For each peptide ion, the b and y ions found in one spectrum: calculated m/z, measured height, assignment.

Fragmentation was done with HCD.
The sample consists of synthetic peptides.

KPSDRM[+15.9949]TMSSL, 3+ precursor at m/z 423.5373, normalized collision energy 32
132.102 100 y1
157.097 3 b3^2
219.134 25 y2
226.155 10 b2
416.703 19 b7^2
428.214 4 b4
482.223 20 b8^2
525.739 29 b9^2
538.254 4 y5
569.255 18 b10^2

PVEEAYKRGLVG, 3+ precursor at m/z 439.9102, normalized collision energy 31
175.108 31 y2
197.128 46 b2
326.171 30 b3
432.259 32 y8^2
496.780 21 y9^2
561.301 100 y10^2
572.311 33 b10^2
610.835 94 y11^2
629.409 26 y6
792.473 24 y7
863.510 27 y8
992.552 36 y9
1121.595 16 y10

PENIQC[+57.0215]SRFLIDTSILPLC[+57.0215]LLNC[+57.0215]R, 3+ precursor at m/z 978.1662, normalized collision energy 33
175.119 4 y1
227.103 12 b2
341.146 17 b3
449.193 4 y3
454.230 7 b4
493.230 4 b8^2
523.268 14 y8^2
562.277 7 y4
566.764 8 b9^2
582.288 3 b5
623.306 11 b10^2
675.361 6 y5
679.848 8 b11^2
737.361 13 b12^2
787.885 8 b13^2
831.401 4 b14^2
835.391 17 y6
948.475 8 y7
1045.528 100 y8
1132.520 2 b9
1158.612 18 y9
1245.604 8 b10
1271.696 4 y10
1358.728 9 y11
1459.776 3 y12
1473.715 3 b12
1661.795 3 b14
1887.963 3 b16

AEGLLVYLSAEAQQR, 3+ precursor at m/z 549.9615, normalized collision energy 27
175.119 13 y1
201.087 34 b2
251.640 3 y4^2
258.108 12 b3
303.178 15 y2
316.162 4 y5^2
351.680 6 y6^2
371.193 10 b4
395.196 7 y7^2
431.236 27 y3
451.738 8 y8^2
484.277 14 b5
502.273 59 y4
533.270 8 y9^2
582.804 3 y10^2
583.345 37 b6
631.316 63 y5
639.346 2 y11^2
702.353 47 y6
724.399 3 y13^2
746.408 34 b7
789.385 100 y7
859.492 7 b8
902.469 18 y8
1017.562 3 b10
1065.532 11 y9
1164.601 2 y10

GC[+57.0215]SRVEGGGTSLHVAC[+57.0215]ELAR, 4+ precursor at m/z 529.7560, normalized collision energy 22
175.119 1 y1
218.059 13 b2
231.100 2 b4^2
246.156 1 y2
280.634 2 b5^2
305.091 1 b3
324.660 1 y5^2
345.155 9 b6^2
359.240 1 y3
373.666 1 b7^2
402.177 2 b8^2
409.713 1 y7^2
419.552 1 y11^3
433.535 1 b13^3
438.559 1 y12^3
457.566 1 y13^3
461.193 3 b4
466.558 1 b14^3
476.574 3 y14^3
478.243 2 y8^2
481.211 1 b10^2
488.283 1 y4
490.237 1 b15^3
534.785 2 y9^2
560.261 3 b5
578.301 8 y10^2
581.269 1 b12^2
604.644 4 y17^3
628.824 5 y11^2
633.655 100 y18^3
648.313 3 y5
649.799 1 b13^2
657.335 6 y12^2
685.846 7 y13^2
689.304 6 b6
714.357 24 y14^2
719.350 4 y6
746.325 2 b7
778.878 4 y15^2
803.346 1 b8
818.419 2 y7
828.412 1 y16^2
860.368 1 b9

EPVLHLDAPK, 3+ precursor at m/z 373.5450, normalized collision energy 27
147.113 18 y1
227.103 4 b2
244.166 26 y2
315.203 19 y3
340.690 100 y6^2
397.232 77 y7^2
430.230 17 y4
446.766 44 y8^2
495.293 6 y9^2
543.314 43 y5
680.373 28 y6
793.457 6 y7

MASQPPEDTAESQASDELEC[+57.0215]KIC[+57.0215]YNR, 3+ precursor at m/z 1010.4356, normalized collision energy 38
175.119 39 y1
203.085 97 b2
289.162 17 y2
290.117 22 b3
418.175 13 b4
452.225 26 y3
507.236 16 y7^2
612.256 100 y4
725.340 78 y5
741.324 24 b7
853.435 37 y6
1013.466 59 y7
1142.508 47 y8
1255.592 26 y9
1306.566 14 y22^2
1384.635 21 y10
1499.662 19 y11
1586.694 25 y12
1657.731 20 y13